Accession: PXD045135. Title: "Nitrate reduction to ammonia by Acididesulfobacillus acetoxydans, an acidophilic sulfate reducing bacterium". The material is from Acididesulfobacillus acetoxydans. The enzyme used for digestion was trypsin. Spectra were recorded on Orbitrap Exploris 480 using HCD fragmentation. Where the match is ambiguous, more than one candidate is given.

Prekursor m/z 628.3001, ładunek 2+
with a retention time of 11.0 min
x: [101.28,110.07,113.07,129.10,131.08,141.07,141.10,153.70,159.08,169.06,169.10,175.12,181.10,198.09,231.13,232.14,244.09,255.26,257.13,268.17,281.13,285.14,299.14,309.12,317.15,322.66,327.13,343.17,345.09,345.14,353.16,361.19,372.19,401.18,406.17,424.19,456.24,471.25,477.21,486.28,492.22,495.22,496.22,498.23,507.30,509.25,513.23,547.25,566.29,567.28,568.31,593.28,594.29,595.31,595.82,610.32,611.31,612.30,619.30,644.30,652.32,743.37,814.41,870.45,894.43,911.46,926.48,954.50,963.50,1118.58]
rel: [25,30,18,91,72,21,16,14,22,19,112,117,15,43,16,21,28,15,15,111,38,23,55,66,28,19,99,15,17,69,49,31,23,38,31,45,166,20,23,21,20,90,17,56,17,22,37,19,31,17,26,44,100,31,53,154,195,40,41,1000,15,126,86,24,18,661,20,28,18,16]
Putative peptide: EGGTPAVPGEEGR
Reliability: 0.99
Monoisotopic mass: 1254.5840 Da
Mass error: +1.3 ppm
Intensity explained: 67%
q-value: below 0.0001
From protein: Myo-inositol 2-dehydrogenase (DEACI_0262, A0A8S0XAA5)
Position in protein: 313-325
Neutral mass: 1254.586 Da
Explained peaks: 141.10 PA-CO internal, 159.08 a2, 169.06 b2-H2O, 169.10 PA internal, 175.12 y1, 232.14 y2, 244.09 b3, 268.17 PAV internal, 317.15 a4, 322.66 y6^2, 327.13 b4-H2O, 345.14 b4, 361.19 y3, 372.19 y7^2, 424.19 b5-H2O, 456.24 y9^2, 495.22 b6-H2O, 513.23 b6, 547.25 y5, 594.29 b7-H2O, 612.30 b7, 619.30 precursor-H2O^2, 644.30 y6, 743.37 y7, 814.41 y8, 894.43 y9-NH3, 911.46 y9